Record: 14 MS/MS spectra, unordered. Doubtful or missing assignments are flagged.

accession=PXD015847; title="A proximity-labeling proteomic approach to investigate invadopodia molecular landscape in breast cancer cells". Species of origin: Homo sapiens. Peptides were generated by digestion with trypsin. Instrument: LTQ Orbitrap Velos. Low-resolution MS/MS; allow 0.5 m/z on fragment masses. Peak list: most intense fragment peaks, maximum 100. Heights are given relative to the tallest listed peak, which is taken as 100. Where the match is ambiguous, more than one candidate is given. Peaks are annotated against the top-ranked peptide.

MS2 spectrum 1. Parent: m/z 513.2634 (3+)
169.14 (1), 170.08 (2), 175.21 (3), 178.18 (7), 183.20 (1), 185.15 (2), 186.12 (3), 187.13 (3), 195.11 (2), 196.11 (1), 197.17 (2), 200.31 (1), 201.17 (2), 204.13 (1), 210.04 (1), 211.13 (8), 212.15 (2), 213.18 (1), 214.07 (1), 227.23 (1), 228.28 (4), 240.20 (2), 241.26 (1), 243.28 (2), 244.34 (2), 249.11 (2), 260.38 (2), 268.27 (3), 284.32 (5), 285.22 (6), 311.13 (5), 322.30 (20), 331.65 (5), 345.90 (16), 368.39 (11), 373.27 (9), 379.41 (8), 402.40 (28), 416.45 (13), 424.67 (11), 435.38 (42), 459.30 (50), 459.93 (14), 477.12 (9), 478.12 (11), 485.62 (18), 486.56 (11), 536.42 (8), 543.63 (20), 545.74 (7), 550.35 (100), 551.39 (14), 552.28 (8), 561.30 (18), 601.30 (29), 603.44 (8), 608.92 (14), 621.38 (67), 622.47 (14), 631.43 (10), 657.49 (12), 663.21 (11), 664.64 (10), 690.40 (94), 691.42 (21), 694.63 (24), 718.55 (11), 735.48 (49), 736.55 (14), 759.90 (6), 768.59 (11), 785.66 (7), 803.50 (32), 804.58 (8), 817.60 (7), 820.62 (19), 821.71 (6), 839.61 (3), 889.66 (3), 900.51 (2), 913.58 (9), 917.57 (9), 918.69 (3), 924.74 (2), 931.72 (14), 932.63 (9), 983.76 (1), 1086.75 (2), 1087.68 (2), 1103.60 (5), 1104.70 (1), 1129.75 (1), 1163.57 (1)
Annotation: 175.21 is y(1), 211.13 is b(2)-NH3, 228.28 is b(2), 322.30 is y(2), 345.90 is b(5)^2, 368.39 is y(6)^2, 402.40 is b(6)^2, 424.67 is y(7)^2, 435.38 is y(3), 459.30 is b(7)^2, 550.35 is y(4), 551.39 is y(4) M+1, 561.30 is b(4), 603.44 is y(5)-H2O, 608.92 is b(10)^2, 621.38 is y(5), 622.47 is y(5) M+1, 690.40 is b(5), 691.42 is b(5) M+1, 735.48 is y(6), 736.55 is y(6) M+1, 803.50 is b(6), 804.58 is b(6) M+1, 900.51 is b(7)-NH3, 917.57 is b(7), 918.69 is b(7) M+1, 1103.60 is b(9), 1104.70 is b(9) M+1
Proposed peptide: ARFE[+57.0215]ELNADLFR (confidence 65%) or [+57.0215]-ARFEELNADLFR (confidence 10%) or ARFEE[+57.0215]LNADLFR (confidence 10%)

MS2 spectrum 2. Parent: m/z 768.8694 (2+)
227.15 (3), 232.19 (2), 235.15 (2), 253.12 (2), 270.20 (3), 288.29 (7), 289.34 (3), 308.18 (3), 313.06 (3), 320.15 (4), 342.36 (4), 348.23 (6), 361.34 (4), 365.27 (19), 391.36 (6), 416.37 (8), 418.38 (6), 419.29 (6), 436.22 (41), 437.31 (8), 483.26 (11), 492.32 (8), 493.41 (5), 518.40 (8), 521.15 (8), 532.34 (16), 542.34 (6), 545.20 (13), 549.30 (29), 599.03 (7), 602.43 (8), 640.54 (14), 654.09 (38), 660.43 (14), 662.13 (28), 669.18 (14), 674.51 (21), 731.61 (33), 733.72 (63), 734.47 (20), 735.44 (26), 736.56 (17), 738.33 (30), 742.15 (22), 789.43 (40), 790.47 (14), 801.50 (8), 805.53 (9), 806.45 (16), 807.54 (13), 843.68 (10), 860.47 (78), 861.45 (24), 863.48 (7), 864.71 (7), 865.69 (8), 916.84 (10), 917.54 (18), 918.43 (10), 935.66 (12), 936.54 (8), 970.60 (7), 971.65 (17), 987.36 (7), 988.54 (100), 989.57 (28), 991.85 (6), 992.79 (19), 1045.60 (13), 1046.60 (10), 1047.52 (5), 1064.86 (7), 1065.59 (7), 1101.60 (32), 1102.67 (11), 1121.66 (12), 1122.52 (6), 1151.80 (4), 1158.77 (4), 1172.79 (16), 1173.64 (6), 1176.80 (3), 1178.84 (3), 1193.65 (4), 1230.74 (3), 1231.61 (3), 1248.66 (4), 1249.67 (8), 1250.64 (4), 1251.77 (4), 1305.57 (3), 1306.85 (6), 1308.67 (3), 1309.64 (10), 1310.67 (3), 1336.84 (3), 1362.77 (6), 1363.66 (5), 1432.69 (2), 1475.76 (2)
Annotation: 270.20 is y(2)-H2O, 288.29 is y(2), 348.23 is b(3)-NH3, 365.27 is b(3), 416.37 is y(3), 436.22 is b(4), 437.31 is b(4) M+1, 532.34 is b(5)-NH3, 549.30 is b(5), 660.43 is b(6)-NH3, 674.51 is y(5), 789.43 is y(6), 790.47 is y(6) M+1, 860.47 is y(7), 861.45 is y(7) M+1, 863.48 is b(8), 970.60 is y(8)-H2O, 988.54 is y(8), 989.57 is y(8) M+1, 1101.60 is y(9), 1102.67 is y(9) M+1, 1121.66 is b(10), 1122.52 is b(10) M+1, 1172.79 is y(10), 1173.64 is y(10) M+1, 1231.61 is b(11)-H2O, 1249.67 is b(11), 1250.64 is b(11) M+1, 1362.77 is b(12), 1363.66 is b(12) M+1
Proposed peptide: [+57.0215]-SGYAIQADEEQLR (confidence 70%)

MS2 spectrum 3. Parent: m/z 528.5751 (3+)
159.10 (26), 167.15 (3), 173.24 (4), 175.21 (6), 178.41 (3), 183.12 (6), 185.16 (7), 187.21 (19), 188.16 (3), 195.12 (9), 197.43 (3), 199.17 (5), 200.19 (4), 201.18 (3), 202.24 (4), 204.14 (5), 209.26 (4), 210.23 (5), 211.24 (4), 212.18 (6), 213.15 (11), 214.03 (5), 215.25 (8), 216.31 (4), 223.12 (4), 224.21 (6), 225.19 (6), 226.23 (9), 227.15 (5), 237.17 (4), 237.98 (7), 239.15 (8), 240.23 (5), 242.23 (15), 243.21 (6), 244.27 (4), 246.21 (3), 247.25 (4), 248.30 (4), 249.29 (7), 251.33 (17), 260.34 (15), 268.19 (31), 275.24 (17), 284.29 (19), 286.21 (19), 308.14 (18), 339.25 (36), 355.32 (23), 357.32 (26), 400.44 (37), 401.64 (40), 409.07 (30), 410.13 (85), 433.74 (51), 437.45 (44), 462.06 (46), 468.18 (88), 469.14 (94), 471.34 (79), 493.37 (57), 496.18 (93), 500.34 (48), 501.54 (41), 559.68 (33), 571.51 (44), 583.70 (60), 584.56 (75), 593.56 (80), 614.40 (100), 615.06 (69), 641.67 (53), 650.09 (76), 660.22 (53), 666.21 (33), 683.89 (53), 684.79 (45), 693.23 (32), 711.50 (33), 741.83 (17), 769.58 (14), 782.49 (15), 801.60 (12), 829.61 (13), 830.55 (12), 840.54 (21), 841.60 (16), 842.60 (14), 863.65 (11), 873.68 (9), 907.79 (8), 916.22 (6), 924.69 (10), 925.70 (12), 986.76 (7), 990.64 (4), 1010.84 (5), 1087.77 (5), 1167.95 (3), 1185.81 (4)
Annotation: -
Proposed peptide: none found

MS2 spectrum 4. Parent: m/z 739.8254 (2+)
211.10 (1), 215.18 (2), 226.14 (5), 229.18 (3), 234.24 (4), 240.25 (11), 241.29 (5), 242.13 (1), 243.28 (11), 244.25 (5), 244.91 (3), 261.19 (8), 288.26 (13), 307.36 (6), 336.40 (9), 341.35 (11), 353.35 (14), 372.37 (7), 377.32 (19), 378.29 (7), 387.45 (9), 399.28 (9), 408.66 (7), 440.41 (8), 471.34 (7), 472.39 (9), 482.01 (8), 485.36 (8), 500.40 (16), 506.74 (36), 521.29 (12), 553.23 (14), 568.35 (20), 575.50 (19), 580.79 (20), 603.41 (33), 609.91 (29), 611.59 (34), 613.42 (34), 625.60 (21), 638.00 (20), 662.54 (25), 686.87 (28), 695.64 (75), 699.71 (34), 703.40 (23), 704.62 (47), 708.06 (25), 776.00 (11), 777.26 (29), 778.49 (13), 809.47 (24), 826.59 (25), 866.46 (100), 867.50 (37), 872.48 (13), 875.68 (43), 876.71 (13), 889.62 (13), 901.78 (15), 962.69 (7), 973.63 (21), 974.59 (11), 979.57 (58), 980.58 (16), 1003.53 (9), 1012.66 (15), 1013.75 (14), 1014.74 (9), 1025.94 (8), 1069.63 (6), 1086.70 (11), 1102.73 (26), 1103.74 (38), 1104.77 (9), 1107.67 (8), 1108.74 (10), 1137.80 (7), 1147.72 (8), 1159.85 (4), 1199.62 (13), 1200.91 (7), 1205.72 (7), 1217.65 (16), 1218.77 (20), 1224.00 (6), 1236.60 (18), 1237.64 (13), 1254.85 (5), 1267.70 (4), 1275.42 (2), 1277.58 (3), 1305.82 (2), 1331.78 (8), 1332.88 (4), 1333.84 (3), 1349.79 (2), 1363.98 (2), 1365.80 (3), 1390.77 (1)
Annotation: 215.18 is a(2), 243.28 is b(2), 372.37 is b(3), 377.32 is y(4), 472.39 is a(4), 500.40 is b(4), 613.42 is b(5), 695.64 is b(12)^2, 809.47 is y(7), 826.59 is b(7), 866.46 is y(8), 867.50 is y(8) M+1, 973.63 is b(8), 974.59 is b(8) M+1, 979.57 is y(9), 980.58 is y(9) M+1, 1102.73 is b(9), 1107.67 is y(10), 1199.62 is b(10)-H2O, 1217.65 is b(10), 1236.60 is y(11), 1237.64 is y(11) M+1, 1365.80 is y(12)
Proposed peptide: LEEQLGRM[+15.9949]EN[+0.9840]GDA (confidence 98%)
Molecular formula: C58H95N17O26S

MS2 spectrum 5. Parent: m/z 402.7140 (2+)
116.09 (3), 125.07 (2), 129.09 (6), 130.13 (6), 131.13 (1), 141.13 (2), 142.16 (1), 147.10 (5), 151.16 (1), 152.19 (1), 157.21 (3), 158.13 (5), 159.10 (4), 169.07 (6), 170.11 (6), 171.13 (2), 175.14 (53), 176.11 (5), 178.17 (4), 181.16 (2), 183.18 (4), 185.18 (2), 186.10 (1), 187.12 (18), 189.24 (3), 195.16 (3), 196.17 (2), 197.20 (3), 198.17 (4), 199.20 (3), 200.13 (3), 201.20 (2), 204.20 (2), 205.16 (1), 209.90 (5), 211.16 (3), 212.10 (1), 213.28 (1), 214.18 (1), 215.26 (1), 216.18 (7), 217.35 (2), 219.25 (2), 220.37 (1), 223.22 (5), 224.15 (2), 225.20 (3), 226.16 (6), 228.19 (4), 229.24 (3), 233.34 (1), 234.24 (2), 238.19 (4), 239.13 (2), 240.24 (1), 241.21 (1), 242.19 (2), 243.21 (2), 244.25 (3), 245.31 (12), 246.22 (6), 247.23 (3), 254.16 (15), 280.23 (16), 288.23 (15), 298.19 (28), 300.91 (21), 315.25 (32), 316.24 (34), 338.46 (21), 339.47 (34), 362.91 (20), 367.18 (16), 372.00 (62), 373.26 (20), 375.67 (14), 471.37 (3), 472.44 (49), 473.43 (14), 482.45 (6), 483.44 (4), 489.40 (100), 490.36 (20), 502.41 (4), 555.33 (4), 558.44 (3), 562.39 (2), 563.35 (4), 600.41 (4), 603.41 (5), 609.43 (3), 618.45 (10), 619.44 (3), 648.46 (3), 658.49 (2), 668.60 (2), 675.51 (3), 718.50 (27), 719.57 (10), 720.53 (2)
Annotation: 130.13 is b(1), 157.21 is y(1)-H2O, 158.13 is y(1)-NH3, 169.07 is b(2)-H2O, 175.14 is y(1), 187.12 is b(2), 245.31 is y(4)^2, 288.23 is a(3), 298.19 is b(3)-H2O, 300.91 is y(5)-H2O^2, 316.24 is b(3), 338.46 is y(6)^2, 373.26 is y(3)-NH3, 471.37 is y(4)-H2O, 489.40 is y(4), 490.36 is y(4) M+1, 600.41 is y(5)-H2O, 618.45 is y(5), 619.44 is y(5) M+1, 675.51 is y(6)
Proposed peptide: [+27.9949]-TGEVSKR (confidence 85%) or T[+27.9949]GEVSKR (confidence 5%)
Molecular formula: C32H57N11O13

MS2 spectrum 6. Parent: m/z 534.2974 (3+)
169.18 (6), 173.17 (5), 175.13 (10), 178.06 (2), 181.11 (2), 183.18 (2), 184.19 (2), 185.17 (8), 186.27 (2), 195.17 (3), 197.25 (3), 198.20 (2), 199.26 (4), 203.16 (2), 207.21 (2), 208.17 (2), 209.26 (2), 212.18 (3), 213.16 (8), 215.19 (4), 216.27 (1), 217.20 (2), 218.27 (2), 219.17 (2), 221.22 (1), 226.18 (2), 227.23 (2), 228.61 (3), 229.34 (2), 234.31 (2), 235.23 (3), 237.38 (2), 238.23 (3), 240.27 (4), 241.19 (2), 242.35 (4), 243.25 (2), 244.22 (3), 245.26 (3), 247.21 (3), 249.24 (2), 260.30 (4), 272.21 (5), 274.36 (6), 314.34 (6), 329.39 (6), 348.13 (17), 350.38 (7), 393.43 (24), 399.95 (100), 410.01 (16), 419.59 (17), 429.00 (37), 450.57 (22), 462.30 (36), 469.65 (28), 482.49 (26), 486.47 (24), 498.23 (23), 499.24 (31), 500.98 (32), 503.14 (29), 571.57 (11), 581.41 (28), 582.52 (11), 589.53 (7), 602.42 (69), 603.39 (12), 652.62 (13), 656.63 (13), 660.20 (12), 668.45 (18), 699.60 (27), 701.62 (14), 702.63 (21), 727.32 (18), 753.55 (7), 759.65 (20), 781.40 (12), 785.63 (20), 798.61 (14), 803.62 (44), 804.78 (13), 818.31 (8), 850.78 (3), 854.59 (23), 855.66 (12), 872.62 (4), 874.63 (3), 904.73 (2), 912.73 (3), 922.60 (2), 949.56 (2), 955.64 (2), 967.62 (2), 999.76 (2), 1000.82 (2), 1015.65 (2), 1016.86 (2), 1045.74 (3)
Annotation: 218.27 is y(2), 329.39 is y(3)-NH3, 393.43 is b(3), 399.95 is y(8)^2, 450.57 is y(9)^2, 571.57 is b(11)^2 or b(5)-H2O, 589.53 is b(5), 602.42 is y(6), 603.39 is y(6) M+1, 701.62 is y(7), 702.63 is b(6), 785.63 is b(7)-H2O, 798.61 is y(8), 803.62 is b(7), 804.78 is b(7) M+1, 999.76 is b(9)
Proposed peptide: [+57.0215]-TPHPVLTPVAANQAK (confidence 55%) or TPH[+57.0215]PVLTPVAANQAK (confidence 30%)

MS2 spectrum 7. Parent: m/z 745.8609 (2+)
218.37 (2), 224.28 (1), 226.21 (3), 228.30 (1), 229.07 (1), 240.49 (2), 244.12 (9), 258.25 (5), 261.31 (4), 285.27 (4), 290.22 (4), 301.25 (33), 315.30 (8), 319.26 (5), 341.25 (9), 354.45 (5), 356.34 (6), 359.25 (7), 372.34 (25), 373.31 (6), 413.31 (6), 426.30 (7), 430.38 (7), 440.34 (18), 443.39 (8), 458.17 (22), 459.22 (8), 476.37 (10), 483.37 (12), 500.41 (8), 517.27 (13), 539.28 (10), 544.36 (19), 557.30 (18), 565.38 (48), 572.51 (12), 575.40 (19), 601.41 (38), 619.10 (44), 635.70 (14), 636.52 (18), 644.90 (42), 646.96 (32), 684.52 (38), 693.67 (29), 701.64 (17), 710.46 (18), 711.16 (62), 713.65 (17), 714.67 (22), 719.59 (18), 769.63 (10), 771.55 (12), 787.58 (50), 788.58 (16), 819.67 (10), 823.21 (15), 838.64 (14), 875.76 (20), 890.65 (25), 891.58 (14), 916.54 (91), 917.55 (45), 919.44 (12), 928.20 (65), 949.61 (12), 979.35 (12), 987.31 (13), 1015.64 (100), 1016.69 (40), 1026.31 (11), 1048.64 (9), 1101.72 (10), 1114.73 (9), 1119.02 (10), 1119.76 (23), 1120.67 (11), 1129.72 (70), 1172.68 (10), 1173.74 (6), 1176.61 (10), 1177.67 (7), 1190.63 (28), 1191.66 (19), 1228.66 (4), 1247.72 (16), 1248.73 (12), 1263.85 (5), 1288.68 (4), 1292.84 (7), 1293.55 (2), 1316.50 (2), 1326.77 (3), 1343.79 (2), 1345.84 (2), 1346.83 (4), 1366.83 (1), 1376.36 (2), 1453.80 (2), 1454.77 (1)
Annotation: 290.22 is b(3), 301.25 is y(2), 354.45 is y(3)-H2O, 359.25 is b(4)-H2O, 372.34 is y(3), 373.31 is y(3) M+1, 476.37 is b(5), 483.37 is y(4)-NH3, 500.41 is y(4), 557.30 is b(6)-H2O, 575.40 is b(6), 601.41 is y(5), 644.90 is y(11)^2, 787.58 is y(6), 788.58 is y(6) M+1, 916.54 is y(7), 917.55 is y(7) M+1, 1015.64 is y(8), 1016.69 is y(8) M+1, 1114.73 is y(9), 1172.68 is b(11)-H2O, 1190.63 is b(11), 1191.66 is b(11) M+1, 1288.68 is y(11)
Proposed peptide: DSSSVVEWTQAPK[+57.0215] (confidence 45%)

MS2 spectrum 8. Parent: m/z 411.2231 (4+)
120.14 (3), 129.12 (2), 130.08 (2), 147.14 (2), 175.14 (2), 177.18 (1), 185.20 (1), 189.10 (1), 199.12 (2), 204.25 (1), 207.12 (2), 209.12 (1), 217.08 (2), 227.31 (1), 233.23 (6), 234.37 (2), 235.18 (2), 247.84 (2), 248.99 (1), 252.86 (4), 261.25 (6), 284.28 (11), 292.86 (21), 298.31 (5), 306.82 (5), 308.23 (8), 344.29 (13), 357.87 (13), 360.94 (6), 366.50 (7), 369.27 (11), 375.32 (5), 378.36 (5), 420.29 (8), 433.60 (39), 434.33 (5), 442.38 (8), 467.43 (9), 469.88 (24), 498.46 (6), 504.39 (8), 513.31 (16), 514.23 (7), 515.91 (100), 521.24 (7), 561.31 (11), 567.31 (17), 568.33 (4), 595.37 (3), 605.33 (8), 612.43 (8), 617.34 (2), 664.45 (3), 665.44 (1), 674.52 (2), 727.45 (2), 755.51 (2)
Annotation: 120.14 is Imm-F, 306.82 is b(5)^2, 344.29 is y(3)-NH3 or y(8)^3, 369.27 is y(6)-H2O^2, 378.36 is y(6)^2, 433.60 is y(7)-H2O^2 or y(7)-NH3^2, 442.38 is y(7)^2, 513.31 is b(4), 514.23 is b(4) M+1, 515.91 is y(8)^2, 595.37 is b(5)-NH3, 612.43 is b(5), 755.51 is y(6)
Proposed peptide: LRENVFQEHQTLK (confidence 90%)
Molecular formula: C72H116N22O22

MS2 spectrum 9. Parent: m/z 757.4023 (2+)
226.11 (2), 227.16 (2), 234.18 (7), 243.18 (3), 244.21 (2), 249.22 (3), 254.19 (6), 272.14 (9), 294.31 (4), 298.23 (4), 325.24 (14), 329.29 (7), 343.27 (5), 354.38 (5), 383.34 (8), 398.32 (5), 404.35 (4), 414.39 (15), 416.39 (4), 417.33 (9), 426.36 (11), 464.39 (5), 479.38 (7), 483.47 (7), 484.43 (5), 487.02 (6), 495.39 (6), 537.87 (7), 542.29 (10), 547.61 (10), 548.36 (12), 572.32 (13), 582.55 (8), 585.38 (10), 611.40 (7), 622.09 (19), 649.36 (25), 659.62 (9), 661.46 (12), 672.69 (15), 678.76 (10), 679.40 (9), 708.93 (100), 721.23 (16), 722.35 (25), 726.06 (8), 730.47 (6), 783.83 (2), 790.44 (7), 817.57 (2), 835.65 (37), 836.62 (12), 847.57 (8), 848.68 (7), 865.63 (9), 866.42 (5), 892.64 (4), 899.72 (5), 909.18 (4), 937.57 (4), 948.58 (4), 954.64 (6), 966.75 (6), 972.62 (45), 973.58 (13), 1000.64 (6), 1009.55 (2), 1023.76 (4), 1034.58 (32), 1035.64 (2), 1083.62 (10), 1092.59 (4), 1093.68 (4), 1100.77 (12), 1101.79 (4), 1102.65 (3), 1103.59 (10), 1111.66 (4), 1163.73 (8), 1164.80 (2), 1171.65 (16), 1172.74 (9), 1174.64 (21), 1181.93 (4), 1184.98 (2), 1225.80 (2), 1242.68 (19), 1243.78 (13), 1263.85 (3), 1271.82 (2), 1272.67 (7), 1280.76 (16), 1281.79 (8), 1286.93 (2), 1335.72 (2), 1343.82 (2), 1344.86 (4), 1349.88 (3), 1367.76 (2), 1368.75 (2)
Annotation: 234.18 is y(2), 254.19 is b(2)-H2O, 272.14 is b(2), 325.24 is b(3)-H2O or y(7)^2, 343.27 is b(3), 404.35 is y(4), 414.39 is b(4), 487.02 is y(10)^2, 542.29 is b(5), 548.36 is y(6), 622.09 is y(13)^2, 649.36 is y(7), 661.46 is b(6)-H2O, 672.69 is y(14)^2, 679.40 is b(6), 730.47 is y(8)-H2O, 817.57 is y(9)-H2O, 835.65 is y(9), 836.62 is y(9) M+1, 847.57 is b(8)-H2O, 865.63 is b(8), 948.58 is b(9)-H2O, 954.64 is y(10)-H2O, 966.75 is b(9), 972.62 is y(10), 973.58 is y(10) M+1, 1023.76 is b(10), 1083.62 is y(11)-NH3, 1092.59 is b(11)-H2O, 1100.77 is y(11), 1101.79 is y(11) M+1, 1163.73 is b(12)-H2O, 1171.65 is y(12), 1172.74 is y(12) M+1, 1242.68 is y(13), 1243.78 is y(13) M+1, 1263.85 is b(13)-NH3, 1280.76 is b(13), 1281.79 is b(13) M+1, 1349.88 is b(14)-H2O, 1367.76 is b(14), 1368.75 is b(14) M+1
Proposed peptide: [+57.0215]-ITAAQHSVTGSAVSK (confidence 85%)
Molecular formula: C63H108N20O23

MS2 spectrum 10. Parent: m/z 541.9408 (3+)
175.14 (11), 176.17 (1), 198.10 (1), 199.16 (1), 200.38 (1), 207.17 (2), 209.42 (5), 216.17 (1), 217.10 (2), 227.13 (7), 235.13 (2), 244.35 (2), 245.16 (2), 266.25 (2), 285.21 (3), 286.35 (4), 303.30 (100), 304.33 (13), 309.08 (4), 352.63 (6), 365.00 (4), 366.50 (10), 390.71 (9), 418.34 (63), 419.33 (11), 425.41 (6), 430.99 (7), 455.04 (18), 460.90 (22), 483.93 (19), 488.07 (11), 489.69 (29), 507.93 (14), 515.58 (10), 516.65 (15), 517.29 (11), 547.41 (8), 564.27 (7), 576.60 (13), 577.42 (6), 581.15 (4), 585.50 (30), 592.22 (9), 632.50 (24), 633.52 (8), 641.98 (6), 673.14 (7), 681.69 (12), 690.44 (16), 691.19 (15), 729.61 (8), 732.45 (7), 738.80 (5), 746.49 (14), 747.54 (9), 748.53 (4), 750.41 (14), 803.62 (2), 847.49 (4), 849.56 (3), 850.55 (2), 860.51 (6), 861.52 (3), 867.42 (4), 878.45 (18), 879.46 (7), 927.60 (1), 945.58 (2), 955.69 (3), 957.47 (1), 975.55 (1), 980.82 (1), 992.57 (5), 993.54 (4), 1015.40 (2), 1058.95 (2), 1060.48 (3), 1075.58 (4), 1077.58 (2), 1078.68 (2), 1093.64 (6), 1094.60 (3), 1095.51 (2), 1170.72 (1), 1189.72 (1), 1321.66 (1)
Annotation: 175.14 is y(1), 227.13 is b(2), 418.34 is y(7)^2, 576.60 is b(10)^2, 585.50 is b(5), 592.22 is y(5)-NH3, 641.98 is y(11)^2, 681.69 is b(12)^2, 690.44 is y(12)-H2O^2, 732.45 is b(6), 1015.40 is b(9)
Proposed peptide: ILDQN[+0.9840]FGEPHIPSR (confidence 40%) or ILDQ[+0.9840]NFGEPHIPSR (confidence 30%)

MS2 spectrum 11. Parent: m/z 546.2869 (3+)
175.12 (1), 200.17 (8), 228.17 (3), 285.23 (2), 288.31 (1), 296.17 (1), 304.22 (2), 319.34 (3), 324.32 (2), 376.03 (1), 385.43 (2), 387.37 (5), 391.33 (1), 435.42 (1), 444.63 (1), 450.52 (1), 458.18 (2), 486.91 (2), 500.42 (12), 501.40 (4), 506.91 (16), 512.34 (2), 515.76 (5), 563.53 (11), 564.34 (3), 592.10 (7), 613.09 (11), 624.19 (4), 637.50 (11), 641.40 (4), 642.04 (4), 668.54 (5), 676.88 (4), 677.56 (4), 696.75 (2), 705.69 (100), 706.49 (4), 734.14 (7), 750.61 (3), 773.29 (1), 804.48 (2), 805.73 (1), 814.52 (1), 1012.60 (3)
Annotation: -
Proposed peptide: none found

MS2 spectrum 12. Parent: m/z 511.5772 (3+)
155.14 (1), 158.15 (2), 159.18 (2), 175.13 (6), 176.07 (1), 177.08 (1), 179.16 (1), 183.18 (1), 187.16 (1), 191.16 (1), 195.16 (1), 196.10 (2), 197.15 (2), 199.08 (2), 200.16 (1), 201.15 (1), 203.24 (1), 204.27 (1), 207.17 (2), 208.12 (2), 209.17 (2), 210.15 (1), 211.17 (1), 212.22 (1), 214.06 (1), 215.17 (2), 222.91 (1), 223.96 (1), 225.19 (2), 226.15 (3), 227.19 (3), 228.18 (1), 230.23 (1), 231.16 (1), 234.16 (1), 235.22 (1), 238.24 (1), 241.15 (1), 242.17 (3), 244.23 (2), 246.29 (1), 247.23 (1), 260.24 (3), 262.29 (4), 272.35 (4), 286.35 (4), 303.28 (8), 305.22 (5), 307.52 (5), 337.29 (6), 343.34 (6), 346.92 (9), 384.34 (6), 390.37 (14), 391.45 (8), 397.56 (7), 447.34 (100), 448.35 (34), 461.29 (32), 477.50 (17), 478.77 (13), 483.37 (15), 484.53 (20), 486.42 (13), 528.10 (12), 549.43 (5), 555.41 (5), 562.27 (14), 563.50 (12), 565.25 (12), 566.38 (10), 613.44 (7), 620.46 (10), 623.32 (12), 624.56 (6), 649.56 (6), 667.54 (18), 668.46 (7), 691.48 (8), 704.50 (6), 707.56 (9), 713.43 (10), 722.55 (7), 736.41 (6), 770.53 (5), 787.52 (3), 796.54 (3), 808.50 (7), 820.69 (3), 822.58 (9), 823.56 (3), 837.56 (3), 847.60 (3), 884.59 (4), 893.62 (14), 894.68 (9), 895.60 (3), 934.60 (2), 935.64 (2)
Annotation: 175.13 is y(1), 262.29 is y(2), 390.37 is y(3), 461.29 is y(4), 477.50 is b(10)-H2O^2, 484.53 is y(9)^2, 486.42 is b(10)^2, 562.27 is y(5), 713.43 is b(7), 770.53 is b(8), 884.59 is b(9)
Proposed peptide: [+57.0215]-GGSHGLFGNSTAQSR (confidence 60%) or GGSH[+57.0215]GLFGNSTAQSR (confidence 10%)

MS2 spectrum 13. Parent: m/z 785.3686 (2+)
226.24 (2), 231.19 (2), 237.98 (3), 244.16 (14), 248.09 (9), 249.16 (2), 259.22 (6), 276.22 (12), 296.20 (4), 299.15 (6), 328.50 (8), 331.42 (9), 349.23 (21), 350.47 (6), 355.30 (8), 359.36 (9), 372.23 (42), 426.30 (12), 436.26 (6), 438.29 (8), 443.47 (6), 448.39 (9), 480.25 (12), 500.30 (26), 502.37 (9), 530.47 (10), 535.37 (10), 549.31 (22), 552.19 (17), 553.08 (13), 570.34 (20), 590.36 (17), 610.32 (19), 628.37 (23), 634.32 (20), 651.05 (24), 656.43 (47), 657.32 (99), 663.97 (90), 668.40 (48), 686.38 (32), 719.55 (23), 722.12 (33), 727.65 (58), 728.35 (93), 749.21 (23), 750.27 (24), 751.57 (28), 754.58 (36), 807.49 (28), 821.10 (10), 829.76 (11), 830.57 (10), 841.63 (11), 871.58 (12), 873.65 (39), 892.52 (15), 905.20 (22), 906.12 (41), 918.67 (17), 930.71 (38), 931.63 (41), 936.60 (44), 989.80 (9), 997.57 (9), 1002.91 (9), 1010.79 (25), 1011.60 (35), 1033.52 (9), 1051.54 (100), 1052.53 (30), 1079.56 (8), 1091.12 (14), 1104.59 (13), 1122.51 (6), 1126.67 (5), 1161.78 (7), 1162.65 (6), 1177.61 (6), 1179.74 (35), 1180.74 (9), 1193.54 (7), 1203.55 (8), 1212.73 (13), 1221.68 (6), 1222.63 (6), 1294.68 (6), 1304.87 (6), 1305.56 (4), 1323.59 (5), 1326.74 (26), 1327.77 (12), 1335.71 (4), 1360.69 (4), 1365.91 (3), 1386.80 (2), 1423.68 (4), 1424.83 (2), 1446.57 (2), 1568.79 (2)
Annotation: 226.24 is b(2)-H2O, 231.19 is y(2)-NH3, 244.16 is b(2), 349.23 is y(3), 448.39 is y(4), 502.37 is b(4)-NH3, 549.31 is y(5), 590.36 is y(10)^2, 634.32 is b(5), 663.97 is y(11)^2, 719.55 is y(12)-H2O^2, 728.35 is y(12)^2, 807.49 is y(7), 892.52 is b(7), 936.60 is y(8), 1033.52 is y(9)-H2O, 1051.54 is y(9), 1052.53 is y(9) M+1, 1104.59 is b(9)-H2O, 1122.51 is b(9), 1161.78 is y(10)-H2O, 1179.74 is y(10), 1180.74 is y(10) M+1, 1193.54 is a(10), 1203.55 is b(10)-H2O, 1221.68 is b(10), 1294.68 is a(11), 1305.56 is b(11)-NH3, 1326.74 is y(11), 1327.77 is y(11) M+1, 1423.68 is b(12), 1424.83 is b(12) M+1
Proposed peptide: [+57.0215]-GEFKDEEETVTTK (confidence 65%) or GE[+57.0215]FKDEEETVTTK (confidence 5%)

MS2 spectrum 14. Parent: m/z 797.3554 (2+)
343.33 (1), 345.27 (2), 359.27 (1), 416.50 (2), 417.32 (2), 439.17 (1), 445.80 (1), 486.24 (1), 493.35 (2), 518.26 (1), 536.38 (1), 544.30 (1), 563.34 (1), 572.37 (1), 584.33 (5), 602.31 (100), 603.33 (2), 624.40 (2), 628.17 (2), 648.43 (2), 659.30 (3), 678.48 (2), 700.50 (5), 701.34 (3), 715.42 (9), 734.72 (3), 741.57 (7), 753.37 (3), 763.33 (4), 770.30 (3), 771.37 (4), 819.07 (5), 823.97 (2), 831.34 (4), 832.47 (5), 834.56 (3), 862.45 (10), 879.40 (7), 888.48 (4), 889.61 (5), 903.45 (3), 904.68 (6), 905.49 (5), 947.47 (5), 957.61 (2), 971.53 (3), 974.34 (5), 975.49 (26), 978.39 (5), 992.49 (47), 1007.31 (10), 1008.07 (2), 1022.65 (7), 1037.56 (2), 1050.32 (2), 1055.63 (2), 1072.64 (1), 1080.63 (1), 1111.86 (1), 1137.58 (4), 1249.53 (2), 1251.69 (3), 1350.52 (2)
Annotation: 345.27 is y(3), 584.33 is y(5)-H2O, 602.31 is y(5), 603.33 is y(5) M+1, 715.42 is y(6), 862.45 is y(7), 879.40 is b(7), 975.49 is b(8)-NH3, 992.49 is b(8), 1022.65 is y(8), 1137.58 is y(9), 1249.53 is b(10), 1251.69 is y(10), 1350.52 is b(11)
Proposed peptide: [+57.0215]-GDLNDC[+57.0215]FIPC[+57.0215]TPK (confidence 55%) or GD[+57.0215]LNDC[+57.0215]FIPC[+57.0215]TPK (confidence 20%)